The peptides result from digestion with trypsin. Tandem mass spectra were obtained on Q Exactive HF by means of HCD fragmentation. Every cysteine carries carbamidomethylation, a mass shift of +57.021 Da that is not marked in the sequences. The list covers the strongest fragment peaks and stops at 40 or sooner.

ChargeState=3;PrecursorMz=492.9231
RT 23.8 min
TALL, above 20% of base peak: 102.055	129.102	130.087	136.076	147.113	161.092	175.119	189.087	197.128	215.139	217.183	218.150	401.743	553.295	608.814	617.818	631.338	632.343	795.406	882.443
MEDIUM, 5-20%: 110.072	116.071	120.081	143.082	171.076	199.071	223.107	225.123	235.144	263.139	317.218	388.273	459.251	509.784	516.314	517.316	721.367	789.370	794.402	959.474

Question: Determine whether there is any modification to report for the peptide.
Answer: None to report.

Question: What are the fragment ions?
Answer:
- 147.113: y1
- 218.150: y2
- 317.218: y3
- 401.743: y7^2
- 459.251: y8^2
- 509.784: y9^2
- 553.295: y10^2
- 617.818: y11^2
- 129.102: y1-18
- 130.087: y1-17
- 608.814: y11-18^2
- 225.123: b2-18
- 102.055: a1
- 215.139: a2

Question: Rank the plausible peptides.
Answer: ELESTDLRSEVAK (secure, 99%)

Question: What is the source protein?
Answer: Gamma giardin (QR46_3560, A0A132NQX6), residues 100 to 112.

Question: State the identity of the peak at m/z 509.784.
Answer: The peak at m/z 509.784 belongs to y9^2, i.e. the last 9 residues (TDLRSEVAK), charge 2+.

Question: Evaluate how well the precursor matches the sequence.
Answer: Error +0.5 ppm vs. calculated m/z 492.9229.

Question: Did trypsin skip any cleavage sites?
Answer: 1: after R8.